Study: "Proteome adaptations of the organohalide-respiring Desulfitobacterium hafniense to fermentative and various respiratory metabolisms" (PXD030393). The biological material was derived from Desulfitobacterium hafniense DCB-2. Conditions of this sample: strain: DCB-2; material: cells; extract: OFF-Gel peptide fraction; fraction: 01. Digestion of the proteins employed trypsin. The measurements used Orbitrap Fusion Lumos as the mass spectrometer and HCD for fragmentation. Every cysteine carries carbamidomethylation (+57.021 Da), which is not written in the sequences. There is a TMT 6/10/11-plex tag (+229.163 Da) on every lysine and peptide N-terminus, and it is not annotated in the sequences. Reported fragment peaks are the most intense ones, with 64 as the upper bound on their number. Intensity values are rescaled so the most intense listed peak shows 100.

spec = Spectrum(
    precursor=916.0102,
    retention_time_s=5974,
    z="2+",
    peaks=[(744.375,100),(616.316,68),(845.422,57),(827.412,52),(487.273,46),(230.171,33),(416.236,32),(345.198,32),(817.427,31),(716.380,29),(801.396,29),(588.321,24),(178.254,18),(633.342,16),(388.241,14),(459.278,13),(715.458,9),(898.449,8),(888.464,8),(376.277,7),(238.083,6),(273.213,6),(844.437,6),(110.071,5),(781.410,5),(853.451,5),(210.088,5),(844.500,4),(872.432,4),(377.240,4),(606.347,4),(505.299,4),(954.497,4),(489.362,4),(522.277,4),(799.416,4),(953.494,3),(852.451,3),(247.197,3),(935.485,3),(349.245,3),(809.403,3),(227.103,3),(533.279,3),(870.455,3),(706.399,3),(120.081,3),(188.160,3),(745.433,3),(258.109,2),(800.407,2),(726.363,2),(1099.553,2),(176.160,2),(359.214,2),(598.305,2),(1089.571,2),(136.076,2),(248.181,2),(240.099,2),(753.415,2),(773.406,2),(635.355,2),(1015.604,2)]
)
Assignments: 376.277: y1 +K; 489.362: y2 +I; 715.458: y4 +PE; 377.240: b1 +F; 505.299: b2 +Q; 781.410: b4 +EF; 852.451: b5 +A; 953.494: b6 +T; 935.485: b6-H2O; 349.245: a1; 606.347: a3; 753.415: a4; 120.081: imm. F; 136.076: imm. Y; 230.171: tag ion; 954.497: b6 13C
Ranking:
1. FQEFATYPEIK (highly likely)
Calculated monoisotopic mass: 1829.9969 Da
Mass error: +4.9 ppm
Share of listed intensity explained: 12%
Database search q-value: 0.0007
Protein's organism: Desulfitobacterium hafniense